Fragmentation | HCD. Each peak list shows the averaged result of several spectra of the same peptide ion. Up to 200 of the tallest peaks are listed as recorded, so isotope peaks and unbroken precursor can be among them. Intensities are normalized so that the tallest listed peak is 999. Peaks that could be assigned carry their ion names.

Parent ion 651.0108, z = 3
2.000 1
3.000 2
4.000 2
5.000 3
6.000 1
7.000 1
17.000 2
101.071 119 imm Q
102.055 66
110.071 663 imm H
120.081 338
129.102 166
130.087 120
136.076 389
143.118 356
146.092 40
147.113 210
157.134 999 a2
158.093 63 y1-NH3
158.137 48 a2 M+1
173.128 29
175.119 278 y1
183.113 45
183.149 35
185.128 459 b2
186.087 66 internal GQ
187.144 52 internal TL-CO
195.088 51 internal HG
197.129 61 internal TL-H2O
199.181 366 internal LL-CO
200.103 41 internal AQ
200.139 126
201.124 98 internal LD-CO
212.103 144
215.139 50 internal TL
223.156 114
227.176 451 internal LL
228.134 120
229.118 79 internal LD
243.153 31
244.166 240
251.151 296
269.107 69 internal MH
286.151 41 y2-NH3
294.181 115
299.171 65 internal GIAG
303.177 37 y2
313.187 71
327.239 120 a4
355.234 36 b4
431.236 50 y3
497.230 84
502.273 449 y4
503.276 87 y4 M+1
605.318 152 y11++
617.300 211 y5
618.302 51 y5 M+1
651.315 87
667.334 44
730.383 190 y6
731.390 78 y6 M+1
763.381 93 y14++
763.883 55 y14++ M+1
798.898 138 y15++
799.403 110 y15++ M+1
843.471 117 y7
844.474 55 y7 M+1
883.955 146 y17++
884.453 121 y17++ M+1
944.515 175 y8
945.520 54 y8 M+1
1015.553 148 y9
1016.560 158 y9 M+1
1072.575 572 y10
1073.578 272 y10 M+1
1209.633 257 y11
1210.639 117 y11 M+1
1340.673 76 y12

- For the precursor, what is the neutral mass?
  1950.011 Da, from (m/z − 1.00728) × 3.

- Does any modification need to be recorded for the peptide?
  The answer is no.

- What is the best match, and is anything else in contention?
  ALGIAGQMHGATLLDAQQR
Chance of being right: 0.99
Competing matches: none

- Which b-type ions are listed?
  b2 and b4.

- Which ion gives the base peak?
  m/z 157.134 is a2: the first 2 residues (AL), charge 1+, minus CO.

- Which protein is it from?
  Xylulose kinase (xylB, P09099), residues 70 to 88.

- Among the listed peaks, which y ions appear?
  y1, y2, y3, y4, y5, y6, y7, y8, y9, y10, y11, y12, y14, y15 and y17.